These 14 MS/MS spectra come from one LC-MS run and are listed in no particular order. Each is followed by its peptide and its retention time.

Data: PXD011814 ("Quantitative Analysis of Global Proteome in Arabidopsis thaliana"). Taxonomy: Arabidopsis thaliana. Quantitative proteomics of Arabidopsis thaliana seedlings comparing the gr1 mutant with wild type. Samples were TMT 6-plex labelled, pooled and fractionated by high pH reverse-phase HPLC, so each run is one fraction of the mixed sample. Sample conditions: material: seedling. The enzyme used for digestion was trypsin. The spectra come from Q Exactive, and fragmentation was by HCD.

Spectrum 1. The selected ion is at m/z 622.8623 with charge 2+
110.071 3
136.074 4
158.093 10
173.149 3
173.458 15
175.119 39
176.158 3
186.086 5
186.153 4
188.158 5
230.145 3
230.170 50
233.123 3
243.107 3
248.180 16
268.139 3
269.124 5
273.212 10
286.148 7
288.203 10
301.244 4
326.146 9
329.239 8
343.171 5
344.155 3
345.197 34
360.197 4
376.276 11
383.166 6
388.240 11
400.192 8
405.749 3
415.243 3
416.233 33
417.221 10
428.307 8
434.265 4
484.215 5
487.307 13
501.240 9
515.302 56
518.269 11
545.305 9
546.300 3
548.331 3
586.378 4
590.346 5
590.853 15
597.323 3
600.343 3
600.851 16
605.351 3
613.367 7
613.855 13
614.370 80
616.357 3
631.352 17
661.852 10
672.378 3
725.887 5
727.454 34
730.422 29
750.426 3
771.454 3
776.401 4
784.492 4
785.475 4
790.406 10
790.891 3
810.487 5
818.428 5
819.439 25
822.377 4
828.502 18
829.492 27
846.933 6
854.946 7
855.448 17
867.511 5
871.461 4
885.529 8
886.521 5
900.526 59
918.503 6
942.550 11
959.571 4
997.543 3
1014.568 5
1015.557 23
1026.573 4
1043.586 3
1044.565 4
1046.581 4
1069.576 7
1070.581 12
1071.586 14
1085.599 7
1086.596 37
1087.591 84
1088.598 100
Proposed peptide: (tmt)-DAVVLTGGQR (prob. 99%)
Ions assigned: 158.09 [y1-17], 175.12 [y1], 186.09 [internal-GQ], 230.17 [tag ion], 243.11 [internal-GGQ], 286.15 [y2-17], 343.17 [y3-17], 344.16 [internal-TGGQ], 345.20 [b1], 360.20 [y3], 388.24 [a2], 400.19 [y4-17], 415.24 [y8(2+)], 416.23 [b2], 417.22 [y4], 487.31 [a3], 501.24 [y5-17], 515.30 [b3], 518.27 [y5], 586.38 [a4], 613.86 [precursor-18(2+)], 614.37 [b4], 631.35 [y6], 727.45 [b5], 730.42 [y7], 810.49 [b6-18], 828.50 [b6], 829.49 [y8], 867.51 [b7-18], 885.53 [b7], 900.53 [y9], 942.55 [b8]
Retention time: 17.8 min

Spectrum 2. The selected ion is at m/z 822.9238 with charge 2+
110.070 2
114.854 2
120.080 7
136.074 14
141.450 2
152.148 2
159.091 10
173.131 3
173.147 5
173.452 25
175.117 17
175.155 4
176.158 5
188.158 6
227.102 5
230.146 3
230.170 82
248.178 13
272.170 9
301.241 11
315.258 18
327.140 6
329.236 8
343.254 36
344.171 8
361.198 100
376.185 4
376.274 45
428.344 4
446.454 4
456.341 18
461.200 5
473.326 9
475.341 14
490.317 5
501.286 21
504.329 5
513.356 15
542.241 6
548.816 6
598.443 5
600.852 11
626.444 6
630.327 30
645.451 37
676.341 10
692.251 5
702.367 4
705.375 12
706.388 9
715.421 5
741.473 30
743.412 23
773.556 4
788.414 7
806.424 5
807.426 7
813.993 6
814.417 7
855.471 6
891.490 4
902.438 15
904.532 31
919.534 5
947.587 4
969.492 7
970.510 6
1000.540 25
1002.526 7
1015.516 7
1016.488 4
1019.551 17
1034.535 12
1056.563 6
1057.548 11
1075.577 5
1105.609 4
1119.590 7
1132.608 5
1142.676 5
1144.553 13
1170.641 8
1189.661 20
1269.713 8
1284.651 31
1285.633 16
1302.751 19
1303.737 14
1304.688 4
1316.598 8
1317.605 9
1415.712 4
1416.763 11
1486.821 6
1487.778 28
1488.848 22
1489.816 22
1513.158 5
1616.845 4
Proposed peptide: (tmt)-VGDELPESIDWR (prob. 99%)
Ions assigned: 159.09 [immonium W], 175.12 [y1], 230.17 [tag ion], 301.24 [a1], 329.24 [b1], 344.17 [y2-17], 361.20 [y2], 501.29 [b3], 542.24 [internal-PESID], 630.33 [b4], 676.34 [y5], 715.42 [a5], 743.41 [b5], 814.42 [precursor-17(2+)], 902.44 [y7], 969.49 [b7], 1015.52 [y8], 1144.55 [y9], 1284.65 [b10], 1316.60 [y11], 1317.61 [y11 M+1]
Apparently also in the isolation window: (tmt)-LIGIDGSDGIVK(tmt) (2+), giving 376.27 [y1], 475.34 [y2], 513.36 [b3], 626.44 [b4], 645.45 [y4], 741.47 [b5], 904.53 [y7], 1019.55 [y8], 1189.66 [y10], 1269.71 [b11]
Retention time: 29.0 min

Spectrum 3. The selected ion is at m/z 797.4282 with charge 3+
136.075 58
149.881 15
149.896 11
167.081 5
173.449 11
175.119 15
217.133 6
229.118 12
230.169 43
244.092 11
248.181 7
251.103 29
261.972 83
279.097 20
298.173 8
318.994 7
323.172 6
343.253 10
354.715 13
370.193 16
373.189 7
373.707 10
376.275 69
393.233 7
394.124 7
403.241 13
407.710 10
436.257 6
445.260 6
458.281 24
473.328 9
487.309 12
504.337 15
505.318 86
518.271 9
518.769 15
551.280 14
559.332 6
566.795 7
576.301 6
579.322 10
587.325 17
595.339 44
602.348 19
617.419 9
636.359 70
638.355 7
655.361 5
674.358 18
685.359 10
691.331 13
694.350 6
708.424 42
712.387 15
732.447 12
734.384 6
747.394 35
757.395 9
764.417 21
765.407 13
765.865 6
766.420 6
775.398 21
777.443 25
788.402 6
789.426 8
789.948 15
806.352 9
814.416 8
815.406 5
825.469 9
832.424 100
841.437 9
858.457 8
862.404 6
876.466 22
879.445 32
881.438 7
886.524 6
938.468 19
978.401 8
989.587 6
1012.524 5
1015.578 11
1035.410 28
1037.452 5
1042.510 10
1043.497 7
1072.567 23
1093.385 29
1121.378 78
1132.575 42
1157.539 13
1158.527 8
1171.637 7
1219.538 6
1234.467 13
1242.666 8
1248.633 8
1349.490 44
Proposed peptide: (tmt)-LHDLPPIQDPPPFDLYQR (prob. 98%)
Ions assigned: 136.08 [immonium Y], 175.12 [y1], 230.17 [tag ion], 298.17 [b3(2+)], 343.25 [b1], 354.72 [b4(2+)], 403.24 [b5(2+)], 518.27 [y8(2+)], 566.80 [y9(2+)], 579.32 [y4], 595.34 [b3], 694.35 [y5], 708.42 [b4], 766.42 [b12-18(2+)], 938.47 [y7], 1132.58 [y9]
Retention time: 30.3 min

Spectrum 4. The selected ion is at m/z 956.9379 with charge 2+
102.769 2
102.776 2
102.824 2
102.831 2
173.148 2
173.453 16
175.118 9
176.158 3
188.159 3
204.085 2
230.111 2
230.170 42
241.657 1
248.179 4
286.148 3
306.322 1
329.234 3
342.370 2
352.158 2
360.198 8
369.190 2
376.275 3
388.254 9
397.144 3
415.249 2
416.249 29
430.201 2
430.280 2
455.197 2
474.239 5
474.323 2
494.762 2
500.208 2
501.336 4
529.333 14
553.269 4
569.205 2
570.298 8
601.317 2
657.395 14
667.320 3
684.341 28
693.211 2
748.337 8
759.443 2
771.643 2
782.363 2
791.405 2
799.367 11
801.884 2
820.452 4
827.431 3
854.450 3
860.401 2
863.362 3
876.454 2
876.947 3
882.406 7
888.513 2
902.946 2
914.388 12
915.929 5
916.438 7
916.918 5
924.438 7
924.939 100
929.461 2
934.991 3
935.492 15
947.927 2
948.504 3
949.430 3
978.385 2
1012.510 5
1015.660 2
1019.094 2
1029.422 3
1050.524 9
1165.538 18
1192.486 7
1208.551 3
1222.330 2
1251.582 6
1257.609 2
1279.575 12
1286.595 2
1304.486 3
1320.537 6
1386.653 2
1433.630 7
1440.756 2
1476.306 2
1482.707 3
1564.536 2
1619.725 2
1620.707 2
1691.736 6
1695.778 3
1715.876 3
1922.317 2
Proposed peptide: (tmt)-WIQYDDDNPSM(ox)QR (prob. 99%)
Ions assigned: 175.12 [y1], 230.17 [tag ion], 286.15 [y2-17], 388.25 [a1], 416.25 [b1], 501.34 [a2], 529.33 [b2], 570.30 [y5-64], 657.40 [b3], 684.34 [y6-64], 748.34 [y6], 799.37 [y7-64], 820.45 [b4], 863.36 [y7], 914.39 [y8-64], 924.94 [precursor-64(2+)], 935.49 [b5], 947.93 [precursor-18(2+)], 978.39 [y8], 1029.42 [y9-64], 1050.52 [b6], 1165.54 [b7], 1192.49 [y10-64], 1251.58 [a8], 1279.58 [b8], 1320.54 [y11-64], 1433.63 [y12-64]
Retention time: 23.9 min

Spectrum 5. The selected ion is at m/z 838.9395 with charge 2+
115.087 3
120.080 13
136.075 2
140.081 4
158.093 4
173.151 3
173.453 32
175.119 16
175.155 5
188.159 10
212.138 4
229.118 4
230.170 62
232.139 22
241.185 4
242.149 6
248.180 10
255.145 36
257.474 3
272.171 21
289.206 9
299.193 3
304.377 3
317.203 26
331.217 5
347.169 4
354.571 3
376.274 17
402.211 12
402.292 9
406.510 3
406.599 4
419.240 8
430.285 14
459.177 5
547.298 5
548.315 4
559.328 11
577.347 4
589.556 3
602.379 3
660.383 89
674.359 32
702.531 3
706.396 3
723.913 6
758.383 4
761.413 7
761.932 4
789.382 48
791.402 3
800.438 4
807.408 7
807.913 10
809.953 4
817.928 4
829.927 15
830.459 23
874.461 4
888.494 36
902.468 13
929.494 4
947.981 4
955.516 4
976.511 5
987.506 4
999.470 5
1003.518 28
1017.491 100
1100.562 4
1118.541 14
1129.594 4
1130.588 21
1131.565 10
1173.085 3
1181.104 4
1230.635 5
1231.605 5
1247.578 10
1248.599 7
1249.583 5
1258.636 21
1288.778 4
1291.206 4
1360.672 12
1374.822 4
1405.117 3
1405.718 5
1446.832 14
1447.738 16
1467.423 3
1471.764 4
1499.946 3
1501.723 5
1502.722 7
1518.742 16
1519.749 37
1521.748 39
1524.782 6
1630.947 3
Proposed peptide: (tmt)-SIEDDLDLQFPR (prob. 99%)
Ions assigned: 120.08 [immonium F], 158.09 [y1-17], 175.12 [y1], 229.12 [internal-DL], 230.17 [tag ion], 242.15 [internal-LQ], 255.15 [y2-17], 272.17 [y2], 289.21 [a1], 317.20 [b1], 402.21 [y3-17], 402.29 [a2], 419.24 [y3], 430.29 [b2], 547.30 [y4], 559.33 [b3], 660.38 [y5], 674.36 [b4], 758.38 [y6-17], 789.38 [b5], 829.93 [precursor-18(2+)], 888.49 [y7], 902.47 [b6], 1003.52 [y8], 1017.49 [b7], 1118.54 [y9], 1130.59 [b8], 1230.64 [a9], 1247.58 [y10], 1258.64 [b9], 1360.67 [y11], 1405.72 [b10]
Retention time: 31.7 min

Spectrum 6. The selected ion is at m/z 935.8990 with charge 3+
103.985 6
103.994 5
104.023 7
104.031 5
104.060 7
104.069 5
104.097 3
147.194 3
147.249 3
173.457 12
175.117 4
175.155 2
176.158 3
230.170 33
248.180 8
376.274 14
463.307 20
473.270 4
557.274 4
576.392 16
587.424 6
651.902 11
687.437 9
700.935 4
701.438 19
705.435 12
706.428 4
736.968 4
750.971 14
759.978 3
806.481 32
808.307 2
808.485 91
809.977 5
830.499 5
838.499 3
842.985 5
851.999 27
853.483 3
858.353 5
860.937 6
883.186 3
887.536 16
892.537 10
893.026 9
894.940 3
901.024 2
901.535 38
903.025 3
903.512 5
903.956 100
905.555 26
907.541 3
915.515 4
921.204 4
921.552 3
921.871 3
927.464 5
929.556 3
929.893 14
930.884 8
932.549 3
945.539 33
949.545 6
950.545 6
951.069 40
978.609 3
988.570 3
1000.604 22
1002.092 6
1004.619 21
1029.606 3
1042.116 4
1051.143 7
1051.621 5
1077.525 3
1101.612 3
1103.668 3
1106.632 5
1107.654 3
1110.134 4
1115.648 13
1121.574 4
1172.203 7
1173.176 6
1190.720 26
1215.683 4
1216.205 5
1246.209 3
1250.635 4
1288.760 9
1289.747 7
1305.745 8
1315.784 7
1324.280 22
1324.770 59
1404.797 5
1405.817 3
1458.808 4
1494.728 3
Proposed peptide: (tmt)-K(tmt)NEDK(tmt)VVDSVVVTELSK(tmt) (prob. 99%)
Ions assigned: 230.17 [tag ion], 376.27 [y1], 463.31 [y2], 473.27 [b4(2+)], 576.39 [y3], 587.42 [b1], 651.90 [b5(2+)], 701.44 [b6(2+)], 705.44 [y4], 750.97 [b7(2+)], 806.48 [y5], 808.49 [b8(2+)], 852.00 [b9(2+)], 887.54 [y6-18], 892.54 [b10-18(2+)], 893.03 [b10-17(2+)], 901.54 [b10(2+)], 905.56 [y6], 929.89 [precursor-18(3+)], 945.54 [b4], 951.07 [b11(2+)], 1000.60 [b12(2+)], 1004.62 [y7], 1042.12 [b13-18(2+)], 1101.61 [y16-17(2+)], 1106.63 [b14-18(2+)], 1110.13 [y16(2+)], 1115.65 [b14(2+)], 1190.72 [y9], 1305.75 [y10]
Retention time: 26.7 min

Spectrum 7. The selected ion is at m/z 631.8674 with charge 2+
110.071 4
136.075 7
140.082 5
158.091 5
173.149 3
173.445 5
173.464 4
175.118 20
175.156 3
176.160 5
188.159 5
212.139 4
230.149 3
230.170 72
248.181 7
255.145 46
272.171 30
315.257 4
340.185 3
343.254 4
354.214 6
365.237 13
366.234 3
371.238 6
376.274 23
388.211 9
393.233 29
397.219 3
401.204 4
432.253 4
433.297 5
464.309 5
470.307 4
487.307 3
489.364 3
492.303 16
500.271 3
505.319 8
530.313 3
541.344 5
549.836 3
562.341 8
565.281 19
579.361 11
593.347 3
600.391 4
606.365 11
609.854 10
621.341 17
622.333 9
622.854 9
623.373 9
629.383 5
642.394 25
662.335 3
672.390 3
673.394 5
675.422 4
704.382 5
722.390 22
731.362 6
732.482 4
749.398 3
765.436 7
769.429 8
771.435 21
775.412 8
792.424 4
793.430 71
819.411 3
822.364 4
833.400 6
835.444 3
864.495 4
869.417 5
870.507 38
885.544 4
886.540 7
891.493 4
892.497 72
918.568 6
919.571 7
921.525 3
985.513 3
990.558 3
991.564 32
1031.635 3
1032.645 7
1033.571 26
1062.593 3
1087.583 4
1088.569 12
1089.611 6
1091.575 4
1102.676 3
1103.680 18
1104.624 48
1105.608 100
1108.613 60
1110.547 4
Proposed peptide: (tmt)-YVETAVVPR (prob. 99%)
Ions assigned: 136.08 [immonium Y], 158.09 [y1-17], 175.12 [y1], 230.17 [tag ion], 255.15 [y2-17], 272.17 [y2], 354.21 [y3-17], 365.24 [a1], 371.24 [y3], 393.23 [b1], 401.20 [internal-VETA], 464.31 [a2], 470.31 [y4], 492.30 [b2], 541.34 [y5], 593.35 [a3], 621.34 [b3], 642.39 [y6], 704.38 [b4-18], 722.39 [b4], 765.44 [a5], 771.44 [y7], 775.41 [b5-18], 793.43 [b5], 870.51 [y8], 892.50 [b6], 991.56 [b7]
Retention time: 20.5 min

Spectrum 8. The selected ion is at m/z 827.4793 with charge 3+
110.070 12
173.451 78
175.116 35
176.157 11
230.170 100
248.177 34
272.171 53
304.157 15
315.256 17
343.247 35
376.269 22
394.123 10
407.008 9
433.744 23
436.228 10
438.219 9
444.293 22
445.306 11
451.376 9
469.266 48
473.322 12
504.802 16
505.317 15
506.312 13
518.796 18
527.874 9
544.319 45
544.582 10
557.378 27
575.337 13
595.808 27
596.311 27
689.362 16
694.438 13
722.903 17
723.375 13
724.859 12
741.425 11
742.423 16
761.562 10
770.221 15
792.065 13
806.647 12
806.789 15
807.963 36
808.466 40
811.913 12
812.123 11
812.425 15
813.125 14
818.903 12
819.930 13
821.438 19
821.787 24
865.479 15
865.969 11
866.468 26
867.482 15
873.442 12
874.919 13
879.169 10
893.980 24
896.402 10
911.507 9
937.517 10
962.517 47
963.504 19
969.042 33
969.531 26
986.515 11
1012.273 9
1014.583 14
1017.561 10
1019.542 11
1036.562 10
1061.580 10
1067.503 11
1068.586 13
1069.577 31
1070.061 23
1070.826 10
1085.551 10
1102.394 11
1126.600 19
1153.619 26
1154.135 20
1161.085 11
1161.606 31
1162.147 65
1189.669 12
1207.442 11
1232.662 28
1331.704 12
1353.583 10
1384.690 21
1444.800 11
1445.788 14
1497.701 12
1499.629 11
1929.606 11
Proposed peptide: (tmt)-ITLHGDAVLVSEK(tmt)DQAAVR (prob. 99%)
Ions assigned: 110.07 [immonium H], 175.12 [y1], 315.26 [a1], 343.25 [b1], 433.74 [b6(2+)], 444.29 [b2], 469.27 [b7(2+)], 518.80 [b8(2+)], 544.32 [y5], 557.38 [b3], 575.34 [b9(2+)], 689.36 [internal-SEK(tmt)D], 694.44 [b4], 722.90 [y11(2+)], 807.96 [y13(2+)], 808.47 [y13(2+) M+1], 821.79 [precursor-17(3+)], 865.48 [y14(2+)], 893.98 [y15(2+)], 937.52 [b7], 962.52 [y16(2+)], 969.04 [b14(2+)], 1068.59 [b16(2+)], 1069.58 [y18(2+)], 1232.66 [y9], 1444.80 [y11]
Retention time: 23.1 min

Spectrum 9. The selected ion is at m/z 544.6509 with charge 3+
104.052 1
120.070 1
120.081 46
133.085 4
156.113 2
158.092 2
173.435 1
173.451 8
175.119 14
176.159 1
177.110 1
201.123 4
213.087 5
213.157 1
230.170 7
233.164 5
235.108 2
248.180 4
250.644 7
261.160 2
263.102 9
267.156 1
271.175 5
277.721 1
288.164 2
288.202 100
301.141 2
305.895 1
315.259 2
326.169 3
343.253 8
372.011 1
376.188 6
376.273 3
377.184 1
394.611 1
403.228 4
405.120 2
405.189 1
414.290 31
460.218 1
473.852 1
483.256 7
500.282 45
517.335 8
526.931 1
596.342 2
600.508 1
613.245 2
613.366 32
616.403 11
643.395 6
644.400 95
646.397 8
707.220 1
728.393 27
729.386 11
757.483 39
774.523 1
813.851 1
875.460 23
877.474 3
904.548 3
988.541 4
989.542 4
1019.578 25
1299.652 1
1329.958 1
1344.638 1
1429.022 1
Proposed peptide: (tmt)-LAMVLFDIPDIR (prob. 99%)
Ions assigned: 104.05 [immonium M], 120.08 [immonium F], 158.09 [y1-17], 175.12 [y1], 213.09 [internal-PD], 230.17 [tag ion], 233.16 [internal-LF-28], 235.11 [internal-FD-28], 250.64 [y4(2+)], 261.16 [internal-LF], 263.10 [internal-FD], 271.18 [y2-17], 288.20 [y2], 315.26 [a1], 326.17 [internal-DIP], 343.25 [b1], 376.19 [internal-LFD], 403.23 [y3], 414.29 [b2], 483.26 [y4-17], 500.28 [y4], 517.34 [a3], 596.34 [y5-17], 613.37 [y5], 616.40 [a4], 644.40 [b4], 728.39 [y6], 757.48 [b5], 875.46 [y7], 904.55 [b6], 988.54 [y8], 989.54 [y8 M+1], 1019.58 [b7]
Retention time: 37.3 min

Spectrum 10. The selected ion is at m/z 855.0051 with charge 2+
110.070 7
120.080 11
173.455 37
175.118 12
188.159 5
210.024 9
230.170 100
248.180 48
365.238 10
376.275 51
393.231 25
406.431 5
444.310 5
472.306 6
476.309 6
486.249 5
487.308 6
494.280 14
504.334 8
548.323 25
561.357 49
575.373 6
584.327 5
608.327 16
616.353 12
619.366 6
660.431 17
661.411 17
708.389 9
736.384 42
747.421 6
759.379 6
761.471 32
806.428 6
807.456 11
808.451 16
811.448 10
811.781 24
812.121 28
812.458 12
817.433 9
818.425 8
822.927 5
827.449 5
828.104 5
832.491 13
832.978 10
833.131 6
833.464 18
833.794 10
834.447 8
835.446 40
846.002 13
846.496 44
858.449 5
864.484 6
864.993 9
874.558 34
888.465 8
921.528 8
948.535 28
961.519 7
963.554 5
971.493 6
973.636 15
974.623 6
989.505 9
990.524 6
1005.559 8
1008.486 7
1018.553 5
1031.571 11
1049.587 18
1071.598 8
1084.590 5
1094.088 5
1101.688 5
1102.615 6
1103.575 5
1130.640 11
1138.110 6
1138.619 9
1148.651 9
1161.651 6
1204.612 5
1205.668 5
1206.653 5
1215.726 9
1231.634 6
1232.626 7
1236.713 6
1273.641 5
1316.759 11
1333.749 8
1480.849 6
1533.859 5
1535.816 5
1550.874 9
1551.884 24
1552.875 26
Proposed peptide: (tmt)-YTNQVLTVGQK(tmt) (prob. 99%)
Ions assigned: 230.17 [tag ion], 365.24 [a1], 376.28 [y1], 393.23 [b1], 487.31 [y7(2+)], 494.28 [b2], 504.33 [y2], 561.36 [y3], 608.33 [b3], 660.43 [y4], 708.39 [a4], 736.38 [b4], 761.47 [y5], 807.46 [a5], 817.43 [b5-18], 818.43 [b5-17], 835.45 [b5], 846.00 [precursor-18(2+)], 846.50 [precursor-17(2+)], 874.56 [y6], 948.54 [b6], 973.64 [y7], 1031.57 [b7-18], 1049.59 [b7], 1101.69 [y8], 1130.64 [b8-18], 1148.65 [b8], 1205.67 [b9], 1215.73 [y9], 1316.76 [y10], 1333.75 [b10]
Retention time: 22.7 min

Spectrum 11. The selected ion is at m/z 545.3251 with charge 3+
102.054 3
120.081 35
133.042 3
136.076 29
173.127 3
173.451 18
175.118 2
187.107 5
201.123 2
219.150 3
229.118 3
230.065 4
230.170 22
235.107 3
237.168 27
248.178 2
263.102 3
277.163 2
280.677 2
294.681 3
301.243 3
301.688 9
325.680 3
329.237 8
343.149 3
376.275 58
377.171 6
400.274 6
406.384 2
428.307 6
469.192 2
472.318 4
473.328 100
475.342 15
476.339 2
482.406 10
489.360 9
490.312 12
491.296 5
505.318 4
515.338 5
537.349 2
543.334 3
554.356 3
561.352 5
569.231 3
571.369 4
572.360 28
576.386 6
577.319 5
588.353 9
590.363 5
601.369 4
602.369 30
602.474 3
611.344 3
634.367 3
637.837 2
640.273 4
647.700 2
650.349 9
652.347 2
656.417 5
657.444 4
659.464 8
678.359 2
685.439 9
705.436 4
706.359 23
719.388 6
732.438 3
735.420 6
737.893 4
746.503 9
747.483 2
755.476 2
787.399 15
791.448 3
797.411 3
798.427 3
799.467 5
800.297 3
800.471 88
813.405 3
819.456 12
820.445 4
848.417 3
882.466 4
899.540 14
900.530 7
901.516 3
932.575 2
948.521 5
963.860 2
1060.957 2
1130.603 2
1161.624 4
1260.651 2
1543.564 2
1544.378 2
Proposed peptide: (tmt)-VVSGIDVFDPK(tmt) (prob. 99%)
Ions assigned: 120.08 [immonium F], 187.11 [internal-VS], 201.12 [internal-ID-28], 229.12 [internal-ID], 230.17 [tag ion], 235.11 [internal-FD-28], 237.17 [y2(2+)], 263.10 [internal-FD], 294.68 [y3(2+)], 301.24 [a1], 329.24 [b1], 376.28 [y1], 428.31 [b2], 473.33 [y2], 515.34 [b3], 554.36 [b4-18], 572.36 [b4], 588.35 [y3], 657.44 [a5], 685.44 [b5], 735.42 [y4], 800.47 [b6], 899.54 [b7], 1161.62 [b9]
Retention time: 30.5 min

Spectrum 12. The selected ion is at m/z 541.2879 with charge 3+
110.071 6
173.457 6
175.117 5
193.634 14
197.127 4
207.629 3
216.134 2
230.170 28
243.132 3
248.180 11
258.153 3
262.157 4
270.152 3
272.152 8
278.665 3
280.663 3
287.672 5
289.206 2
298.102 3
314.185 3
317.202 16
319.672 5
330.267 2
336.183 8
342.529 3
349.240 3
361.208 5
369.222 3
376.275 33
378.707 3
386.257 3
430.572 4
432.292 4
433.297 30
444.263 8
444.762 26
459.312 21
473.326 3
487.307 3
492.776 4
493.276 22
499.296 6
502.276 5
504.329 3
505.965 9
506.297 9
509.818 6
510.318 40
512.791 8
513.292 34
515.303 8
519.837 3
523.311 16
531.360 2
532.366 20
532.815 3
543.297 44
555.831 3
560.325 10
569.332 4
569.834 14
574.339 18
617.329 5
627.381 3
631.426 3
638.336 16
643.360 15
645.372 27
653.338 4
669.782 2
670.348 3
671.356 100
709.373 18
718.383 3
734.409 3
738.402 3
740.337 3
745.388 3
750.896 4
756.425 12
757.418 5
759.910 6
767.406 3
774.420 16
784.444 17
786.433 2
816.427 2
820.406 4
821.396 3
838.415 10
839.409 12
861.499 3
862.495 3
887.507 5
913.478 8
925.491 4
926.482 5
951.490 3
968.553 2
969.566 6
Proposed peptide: (tmt)-SPEQIEADM(ox)K(tmt) (prob. 99%)
Ions assigned: 230.17 [tag ion], 262.16 [y2(2+)], 287.67 [y3-64(2+)], 289.21 [a1], 317.20 [b1], 319.67 [y3(2+)], 376.28 [y1], 386.26 [a2], 459.31 [y2-64], 515.30 [a3], 523.31 [y2], 543.30 [b3], 574.34 [y3-64], 638.34 [y3], 643.36 [a4], 645.37 [y4-64], 653.34 [y9(2+)], 671.36 [b4], 709.37 [y4], 767.41 [b5-17], 774.42 [y5-64], 784.44 [b5], 820.41 [y5-18], 821.40 [y5-17], 838.42 [y5], 887.51 [y6-64], 913.48 [b6], 951.49 [y6]
Retention time: 17.9 min

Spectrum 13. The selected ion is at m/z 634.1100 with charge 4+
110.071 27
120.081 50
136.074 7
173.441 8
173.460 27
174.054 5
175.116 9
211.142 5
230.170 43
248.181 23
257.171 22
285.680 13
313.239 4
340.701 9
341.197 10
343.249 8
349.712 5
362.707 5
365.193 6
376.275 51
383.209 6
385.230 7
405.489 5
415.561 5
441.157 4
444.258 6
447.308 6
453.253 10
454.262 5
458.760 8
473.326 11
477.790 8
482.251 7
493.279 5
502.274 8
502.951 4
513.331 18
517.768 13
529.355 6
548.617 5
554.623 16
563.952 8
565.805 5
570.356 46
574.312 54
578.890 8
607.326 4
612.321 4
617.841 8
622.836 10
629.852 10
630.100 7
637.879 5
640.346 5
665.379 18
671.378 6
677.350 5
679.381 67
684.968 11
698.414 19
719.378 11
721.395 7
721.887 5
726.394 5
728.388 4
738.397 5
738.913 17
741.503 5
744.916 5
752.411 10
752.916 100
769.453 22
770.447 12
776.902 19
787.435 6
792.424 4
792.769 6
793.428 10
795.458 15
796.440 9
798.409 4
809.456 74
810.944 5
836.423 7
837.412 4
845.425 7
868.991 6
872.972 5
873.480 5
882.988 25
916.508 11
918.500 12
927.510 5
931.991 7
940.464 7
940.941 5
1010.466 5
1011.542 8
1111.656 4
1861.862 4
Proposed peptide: (tmt)-GDGGGRPHALPIFLFAQGHK(tmt) (prob. 99%)
Ions assigned: 110.07 [immonium H], 120.08 [immonium F], 211.14 [internal-LP], 230.17 [tag ion], 257.17 [y2(2+)], 285.68 [y3(2+)], 341.20 [y4-17(2+)], 349.71 [y4(2+)], 365.19 [b6(2+)], 376.28 [y1], 383.21 [b10(3+)], 385.23 [y5(2+)], 415.56 [b11(3+)], 453.25 [b12(3+)], 458.76 [y6(2+)], 482.25 [b8(2+)], 502.27 [b13(3+)], 513.33 [y2], 517.77 [b9(2+)], 565.81 [b10-17(2+)], 570.36 [y3], 574.31 [b10(2+)], 622.84 [b11(2+)], 629.85 [precursor-17(4+)], 630.10 [precursor-17(4+) M+1], 679.38 [b12(2+)], 698.41 [y4], 752.41 [y5-17], 752.92 [b13(2+)], 769.45 [y5], 809.46 [b14(2+)], 882.99 [b15(2+)], 916.51 [y6], 918.50 [b16(2+)]
Retention time: 26.4 min

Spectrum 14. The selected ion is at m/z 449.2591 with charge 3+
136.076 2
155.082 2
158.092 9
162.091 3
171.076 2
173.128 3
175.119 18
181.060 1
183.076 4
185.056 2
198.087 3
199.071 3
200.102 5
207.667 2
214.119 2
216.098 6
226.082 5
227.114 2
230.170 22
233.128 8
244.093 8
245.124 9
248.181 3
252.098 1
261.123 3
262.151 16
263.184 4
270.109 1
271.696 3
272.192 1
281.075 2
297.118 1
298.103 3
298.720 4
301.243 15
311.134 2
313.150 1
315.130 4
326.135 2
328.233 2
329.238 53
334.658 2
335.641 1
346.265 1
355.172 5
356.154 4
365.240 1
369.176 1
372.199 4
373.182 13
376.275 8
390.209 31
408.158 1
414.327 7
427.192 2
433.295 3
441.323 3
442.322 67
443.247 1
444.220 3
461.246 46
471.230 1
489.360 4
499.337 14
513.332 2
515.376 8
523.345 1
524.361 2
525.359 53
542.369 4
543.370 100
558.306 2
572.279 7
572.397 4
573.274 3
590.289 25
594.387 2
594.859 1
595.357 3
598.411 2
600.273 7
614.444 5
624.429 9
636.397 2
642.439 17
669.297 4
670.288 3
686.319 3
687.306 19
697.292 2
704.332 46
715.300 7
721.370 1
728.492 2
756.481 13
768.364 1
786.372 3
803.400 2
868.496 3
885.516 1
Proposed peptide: (tmt)-VITVNEAQSR (prob. 99%)
Ions assigned: 158.09 [y1-17], 175.12 [y1], 198.09 [internal-QS-18], 200.10 [internal-AQ], 214.12 [internal-VN], 216.10 [internal-QS], 226.08 [internal-NE-18], 230.17 [tag ion], 244.09 [internal-NE], 245.12 [y2-17], 262.15 [y2], 297.12 [internal-NEA-18], 301.24 [a1], 315.13 [internal-NEA], 329.24 [b1], 372.20 [y3-18], 373.18 [y3-17], 390.21 [y3], 414.33 [a2], 442.32 [b2], 444.22 [y4-17], 461.25 [y4], 515.38 [a3], 525.36 [b3-18], 543.37 [b3], 572.28 [y5-18], 590.29 [y5], 614.44 [a4], 624.43 [b4-18], 642.44 [b4], 686.32 [y6-18], 687.31 [y6-17], 704.33 [y6], 756.48 [b5], 786.37 [y7-17], 803.40 [y7], 868.50 [b6-17], 885.52 [b6]
Retention time: 18.0 min